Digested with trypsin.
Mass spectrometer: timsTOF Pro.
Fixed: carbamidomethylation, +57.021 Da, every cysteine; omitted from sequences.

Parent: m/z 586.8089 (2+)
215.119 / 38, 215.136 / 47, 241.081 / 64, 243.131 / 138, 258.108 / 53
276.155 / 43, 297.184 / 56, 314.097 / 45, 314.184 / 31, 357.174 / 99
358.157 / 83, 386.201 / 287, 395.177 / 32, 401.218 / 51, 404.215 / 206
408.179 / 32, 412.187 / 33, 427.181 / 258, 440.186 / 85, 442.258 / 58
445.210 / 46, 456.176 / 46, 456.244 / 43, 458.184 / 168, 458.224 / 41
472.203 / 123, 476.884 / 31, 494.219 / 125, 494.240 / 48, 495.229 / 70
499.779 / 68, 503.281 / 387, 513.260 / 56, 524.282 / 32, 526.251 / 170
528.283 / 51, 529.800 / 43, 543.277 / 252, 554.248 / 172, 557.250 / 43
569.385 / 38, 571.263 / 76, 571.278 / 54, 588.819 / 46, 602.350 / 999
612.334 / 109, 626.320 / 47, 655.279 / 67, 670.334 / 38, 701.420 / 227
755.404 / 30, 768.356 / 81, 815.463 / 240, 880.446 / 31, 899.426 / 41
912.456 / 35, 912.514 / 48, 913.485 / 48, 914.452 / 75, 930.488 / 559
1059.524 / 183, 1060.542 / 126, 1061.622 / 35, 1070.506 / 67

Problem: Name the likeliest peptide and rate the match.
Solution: LEDNVVVQEK (confidence 0.99)

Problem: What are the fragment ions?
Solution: 276.155 is y2, 404.215 is y3, 503.281 is y4, 602.350 is y5, 701.420 is y6, 815.463 is y7, 930.488 is y8, 1059.524 is y9, 243.131 is b2, 358.157 is b3, 472.203 is b4, 571.278 is b5, 670.334 is b6, 386.201 is y3-H2O, 554.248 is b5-NH3, 880.446 is b8-NH3, 215.136 is a2, 543.277 is a5, 258.108 is internal-QE, 357.174 is internal-VQE, 456.244 is internal-VVQE

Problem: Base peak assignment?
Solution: m/z 602.350 corresponds to y5, i.e. the last 5 residues (VVQEK), charge 1+.